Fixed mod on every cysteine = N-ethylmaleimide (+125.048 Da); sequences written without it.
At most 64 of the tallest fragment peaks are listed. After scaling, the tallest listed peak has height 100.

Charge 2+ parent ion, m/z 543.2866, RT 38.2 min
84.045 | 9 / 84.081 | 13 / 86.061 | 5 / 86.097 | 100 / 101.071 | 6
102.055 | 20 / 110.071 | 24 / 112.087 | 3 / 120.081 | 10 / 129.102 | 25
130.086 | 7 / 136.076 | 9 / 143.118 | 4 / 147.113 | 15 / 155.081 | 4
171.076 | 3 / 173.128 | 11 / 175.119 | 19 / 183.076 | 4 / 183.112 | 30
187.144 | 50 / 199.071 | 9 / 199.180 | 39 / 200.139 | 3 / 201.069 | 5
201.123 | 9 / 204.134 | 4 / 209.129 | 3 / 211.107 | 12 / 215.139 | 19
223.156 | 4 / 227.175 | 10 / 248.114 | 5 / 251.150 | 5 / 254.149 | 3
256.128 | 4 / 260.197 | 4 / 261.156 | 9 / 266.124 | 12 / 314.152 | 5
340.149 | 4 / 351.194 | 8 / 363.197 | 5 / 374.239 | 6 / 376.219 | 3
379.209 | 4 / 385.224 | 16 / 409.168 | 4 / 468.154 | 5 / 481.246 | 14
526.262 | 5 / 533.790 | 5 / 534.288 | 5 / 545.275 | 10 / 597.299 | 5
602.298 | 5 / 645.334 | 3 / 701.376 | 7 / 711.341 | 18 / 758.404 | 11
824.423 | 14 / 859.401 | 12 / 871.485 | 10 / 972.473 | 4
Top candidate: IIEQCLNK
Assignment confidence: 0.99
Elemental formula: C47H80N12O15S
Theoretical neutral mass: 1084.5587 Da
Error: -0.0 ppm
Share of listed intensity explained: 39%
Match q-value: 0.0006
Species: Rattus norvegicus
Observed mass: 1084.559 Da
Ion assignments:
- 84.045: Imm-E-H2O
- 84.081: Imm-K-NH3
- 86.097: Imm-L/I
- 101.071: Imm-Q
- 102.055: Imm-E
- 129.102: y1-H2O
- 130.086: y1-NH3
- 147.113: y1
- 199.180: a2
- 227.175: b2
- 261.156: y2
- 374.239: y3
- 602.298: y4
- 859.401: y6
- 972.473: y7

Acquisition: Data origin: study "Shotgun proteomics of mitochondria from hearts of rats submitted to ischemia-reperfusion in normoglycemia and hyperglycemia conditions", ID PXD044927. In terms of species, the sample is from Rattus norvegicus. Conditions of this sample: material: cardiac mitochondria; treatment: ex vivo ischemia-reperfusion; medium: hyperglycemic Krebs-Henseleit buffer. Digestion protease: trypsin. Instrument: Q Exactive HF.